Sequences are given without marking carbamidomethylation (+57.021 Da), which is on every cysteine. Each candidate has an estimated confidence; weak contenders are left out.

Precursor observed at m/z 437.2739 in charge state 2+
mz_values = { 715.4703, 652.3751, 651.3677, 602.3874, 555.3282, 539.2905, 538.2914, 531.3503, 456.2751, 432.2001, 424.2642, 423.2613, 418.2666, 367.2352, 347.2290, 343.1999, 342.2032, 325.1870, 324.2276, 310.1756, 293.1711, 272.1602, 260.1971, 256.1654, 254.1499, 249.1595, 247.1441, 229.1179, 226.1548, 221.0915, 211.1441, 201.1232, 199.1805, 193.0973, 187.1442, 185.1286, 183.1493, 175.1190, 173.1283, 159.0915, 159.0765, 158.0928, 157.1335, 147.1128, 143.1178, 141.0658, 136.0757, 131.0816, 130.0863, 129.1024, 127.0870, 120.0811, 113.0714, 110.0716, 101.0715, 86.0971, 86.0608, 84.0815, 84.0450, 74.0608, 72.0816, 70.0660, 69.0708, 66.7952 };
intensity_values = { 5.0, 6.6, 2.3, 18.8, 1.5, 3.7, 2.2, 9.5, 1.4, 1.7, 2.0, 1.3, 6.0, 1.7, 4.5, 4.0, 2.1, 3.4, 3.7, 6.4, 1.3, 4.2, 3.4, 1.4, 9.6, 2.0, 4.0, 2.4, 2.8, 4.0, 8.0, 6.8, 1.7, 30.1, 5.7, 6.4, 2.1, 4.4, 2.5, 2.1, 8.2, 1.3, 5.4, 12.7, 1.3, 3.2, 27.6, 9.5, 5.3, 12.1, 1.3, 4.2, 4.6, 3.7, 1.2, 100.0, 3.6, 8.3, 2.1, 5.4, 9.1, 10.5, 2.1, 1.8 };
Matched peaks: y1 = 147.1128, y2 = 260.1971, y3 = 347.2290, y4 = 418.2666, y5 = 531.3503, y6 = 602.3874, y7 = 715.4703, b2 = 159.0765, b3 = 272.1602, b4 = 343.1999, y1-H2O = 129.1024, y1-NH3 = 130.0863, y4-NH3(2+) = 201.1232, b2-H2O = 141.0658, b3-H2O = 254.1499, b4-H2O = 325.1870, a2 = 131.0816, int(IA-CO) = 157.1335, int(IA) = 185.1286, int(ALA) = 256.1654, T immonium = 74.0608, K-NH3 immonium = 84.0815, L/I immonium = 86.0971
Suggested sequence: GTIALASLK
Confidence: secure
Runners-up: none
Modifications: none
Share of listed intensity explained: 58%
Bond coverage: 7 of 8
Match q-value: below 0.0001
Protein match: Non-ribosomal peptide synthetase/polyketide synthase (MXAN_3779, Q1D5W2)
Organism: Myxococcus xanthus
Observed mass: 872.533 Da
Order taken from the database: G1-T2

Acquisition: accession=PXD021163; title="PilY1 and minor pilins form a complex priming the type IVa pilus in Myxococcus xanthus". This sample is of Myxococcus xanthus DK 1622 origin. Enzyme used for proteolysis: trypsin. The instrument used was Q Exactive.